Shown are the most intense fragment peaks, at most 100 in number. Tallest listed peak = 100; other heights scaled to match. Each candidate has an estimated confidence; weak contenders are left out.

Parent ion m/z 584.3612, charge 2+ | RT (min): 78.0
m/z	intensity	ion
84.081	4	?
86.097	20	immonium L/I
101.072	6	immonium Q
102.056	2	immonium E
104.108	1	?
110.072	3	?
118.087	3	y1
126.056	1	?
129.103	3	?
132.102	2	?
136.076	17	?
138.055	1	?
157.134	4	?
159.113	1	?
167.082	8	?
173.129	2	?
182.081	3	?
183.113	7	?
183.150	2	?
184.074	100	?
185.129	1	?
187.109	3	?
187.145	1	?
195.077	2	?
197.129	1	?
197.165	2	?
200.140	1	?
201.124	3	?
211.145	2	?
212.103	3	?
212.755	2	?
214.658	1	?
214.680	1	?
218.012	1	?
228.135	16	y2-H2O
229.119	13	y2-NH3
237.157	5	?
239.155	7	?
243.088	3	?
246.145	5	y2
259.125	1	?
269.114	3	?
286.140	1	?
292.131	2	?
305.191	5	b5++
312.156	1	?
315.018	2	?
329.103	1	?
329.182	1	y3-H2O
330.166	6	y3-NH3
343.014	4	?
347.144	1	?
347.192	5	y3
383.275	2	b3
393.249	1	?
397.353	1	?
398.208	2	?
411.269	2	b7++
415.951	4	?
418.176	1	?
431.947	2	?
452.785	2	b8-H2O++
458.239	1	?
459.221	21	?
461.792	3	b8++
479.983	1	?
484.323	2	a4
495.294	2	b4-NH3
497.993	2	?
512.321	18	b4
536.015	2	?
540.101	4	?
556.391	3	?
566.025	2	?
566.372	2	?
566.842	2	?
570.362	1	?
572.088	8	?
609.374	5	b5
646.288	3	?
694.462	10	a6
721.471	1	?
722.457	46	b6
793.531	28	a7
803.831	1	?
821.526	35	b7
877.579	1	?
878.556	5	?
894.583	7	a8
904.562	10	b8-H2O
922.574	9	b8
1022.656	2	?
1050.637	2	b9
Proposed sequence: RLLEPLVTQV
Estimated probability: 0.99
Modified residues: none | Molecular formula: C53H94N14O15 | Backbone bonds with an ion: 7 of 9 | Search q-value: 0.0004 | Measured neutral mass: 1166.708 Da

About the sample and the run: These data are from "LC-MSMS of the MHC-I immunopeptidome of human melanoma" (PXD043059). This one is from Homo sapiens. Recorded for this sample: extract: MHC class I immunoprecipitated peptides. The experiment did not involve protease digestion of the sample. Spectra from orbitrap.